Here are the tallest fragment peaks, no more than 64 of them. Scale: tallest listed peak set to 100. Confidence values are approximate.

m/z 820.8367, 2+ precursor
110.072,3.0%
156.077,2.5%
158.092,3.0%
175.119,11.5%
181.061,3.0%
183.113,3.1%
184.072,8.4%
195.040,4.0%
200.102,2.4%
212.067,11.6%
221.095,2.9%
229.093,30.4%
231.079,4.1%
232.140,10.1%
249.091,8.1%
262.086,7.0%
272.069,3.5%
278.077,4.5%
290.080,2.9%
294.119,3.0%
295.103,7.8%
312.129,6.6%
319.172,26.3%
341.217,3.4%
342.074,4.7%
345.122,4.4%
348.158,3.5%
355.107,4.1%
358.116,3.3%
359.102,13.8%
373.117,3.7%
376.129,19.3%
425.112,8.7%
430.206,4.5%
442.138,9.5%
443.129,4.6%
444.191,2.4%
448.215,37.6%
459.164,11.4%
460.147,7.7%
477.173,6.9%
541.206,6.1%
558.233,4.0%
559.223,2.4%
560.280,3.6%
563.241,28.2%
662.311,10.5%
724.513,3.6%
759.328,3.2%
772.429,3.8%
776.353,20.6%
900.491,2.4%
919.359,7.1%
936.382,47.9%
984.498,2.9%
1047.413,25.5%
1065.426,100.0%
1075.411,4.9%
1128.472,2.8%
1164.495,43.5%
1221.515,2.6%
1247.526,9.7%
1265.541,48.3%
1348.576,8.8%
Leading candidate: NNM(ox)TVEC(cam)NVDESGR, probability 0.99
Monoisotopic mass: 1639.6566 Da
Cleavages seen: 12 of 13
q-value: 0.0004
Precursor neutral mass: 1639.659 Da
Residues whose order the peaks leave open: none
Explained peaks:
y1-NH3: 158.09
y1: 175.12
b2-NH3: 212.07
int. M(ox)T-CO: 221.10
b2: 229.09
int. M(ox)T-H2O: 231.08
y2: 232.14
int. M(ox)T: 249.09
int. NM(ox): 262.09
int. EC(cam)-H2O: 272.07
int. EC(cam): 290.08
b3-CH4SO: 312.13
y3: 319.17
int. M(ox)TV: 348.16
b3-H2O: 358.12
b3-NH3: 359.10
b3: 376.13
y4-H2O: 430.21
y4: 448.22
b4-H2O: 459.16
b4-NH3: 460.15
b4: 477.17
b5-H2O: 558.23
b5-NH3: 559.22
y5: 563.24
y6: 662.31
y7-NH3: 759.33
y7: 776.35
y8-NH3: 919.36
y8: 936.38
y9-H2O: 1047.41
y9: 1065.43
y10: 1164.50
y11-H2O: 1247.53
y11: 1265.54
y12-CH4SO: 1348.58

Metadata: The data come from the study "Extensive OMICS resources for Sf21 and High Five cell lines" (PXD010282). Organisms in this study: Spodoptera frugiperda and Trichoplusia ni. Sample conditions: strain: Sf21; material: cells; extract: tryptic peptides, high pH reversed-phase prefractionated; method: MaxQuant Andromeda peak list, HCD FTMS. Proteins were cut into peptides with trypsin. Fragment m/z values are singly charged equivalents where a charge could be assigned, and as recorded otherwise.